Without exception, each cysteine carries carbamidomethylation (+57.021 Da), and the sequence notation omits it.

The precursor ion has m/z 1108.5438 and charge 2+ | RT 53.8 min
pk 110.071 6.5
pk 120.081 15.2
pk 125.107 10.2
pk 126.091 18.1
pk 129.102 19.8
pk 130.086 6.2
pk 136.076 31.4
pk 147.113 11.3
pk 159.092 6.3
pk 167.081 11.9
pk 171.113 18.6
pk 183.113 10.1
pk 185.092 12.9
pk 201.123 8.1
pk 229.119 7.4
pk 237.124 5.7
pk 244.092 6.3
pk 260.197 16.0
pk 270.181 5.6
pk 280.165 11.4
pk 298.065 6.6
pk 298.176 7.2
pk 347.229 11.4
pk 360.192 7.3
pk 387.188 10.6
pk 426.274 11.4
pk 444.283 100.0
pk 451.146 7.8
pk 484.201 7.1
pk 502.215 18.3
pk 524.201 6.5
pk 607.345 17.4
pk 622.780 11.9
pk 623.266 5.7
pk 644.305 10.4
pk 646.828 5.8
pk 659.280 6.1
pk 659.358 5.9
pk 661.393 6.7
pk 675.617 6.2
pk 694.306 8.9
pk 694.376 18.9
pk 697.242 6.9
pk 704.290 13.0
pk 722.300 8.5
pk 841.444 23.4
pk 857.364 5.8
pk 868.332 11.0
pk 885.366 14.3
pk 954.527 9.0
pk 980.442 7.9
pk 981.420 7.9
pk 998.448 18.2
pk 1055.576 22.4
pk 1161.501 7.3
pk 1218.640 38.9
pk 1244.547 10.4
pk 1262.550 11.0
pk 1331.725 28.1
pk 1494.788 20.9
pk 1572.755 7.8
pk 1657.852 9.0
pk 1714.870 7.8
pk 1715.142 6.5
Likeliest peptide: [Acetyl]-KTDDGYYIYTLFSYPSIK (90%)
Modified residues: acetylation on the N-terminus
Chemical formula: C106H150N20O32
Matched intensity: 82%
Bonds covered: 16 of 17
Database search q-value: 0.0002
Species: Prevotella intermedia
Precursor neutral mass: 2215.073 Da
Marked peaks: 120.08 -> imm F | 129.10 -> y1-H2O+ | 130.09 -> y1-NH3+ | 136.08 -> imm Y | 147.11 -> y1+ | 167.08 -> int. PS-H2O | 171.11 -> b1+ | 183.11 -> int. SI-H2O | 185.09 -> int. PS | 201.12 -> int. SI | 260.20 -> y2+ | 280.17 -> int. PSI-H2O | 298.18 -> int. PSI | 347.23 -> y3+ | 387.19 -> b3+ | 426.27 -> y4-H2O+ | 444.28 -> y4+ | 451.15 -> int. DDGY | 484.20 -> b4-H2O+ | 502.22 -> b4+ | 607.35 -> y5+ | 622.78 -> b10-H2O++ | 623.27 -> b10-NH3++ | 694.31 -> a6+ | 694.38 -> y6+ | 704.29 -> b6-H2O+ | 722.30 -> b6+ | 841.44 -> y7+ | 857.36 -> a7+ | 868.33 -> b7-NH3+ | 885.37 -> b7+ | 954.53 -> y8+ | 980.44 -> b8-H2O+ | 981.42 -> b8-NH3+ | 998.45 -> b8+ | 1055.58 -> y9+ | 1161.50 -> b9+ | 1218.64 -> y10+ | 1244.55 -> b10-H2O+ | 1262.55 -> b10+ | 1331.73 -> y11+ | 1494.79 -> y12+ | 1657.85 -> y13+ | 1714.87 -> y14+

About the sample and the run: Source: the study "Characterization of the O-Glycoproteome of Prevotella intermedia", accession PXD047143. Sample source (organism): Prevotella intermedia ATCC 25611 = DSM 20706. Conditions of this sample: strain: ATCC 25611. Digest: trypsin. The measurements were made on Orbitrap Fusion Lumos.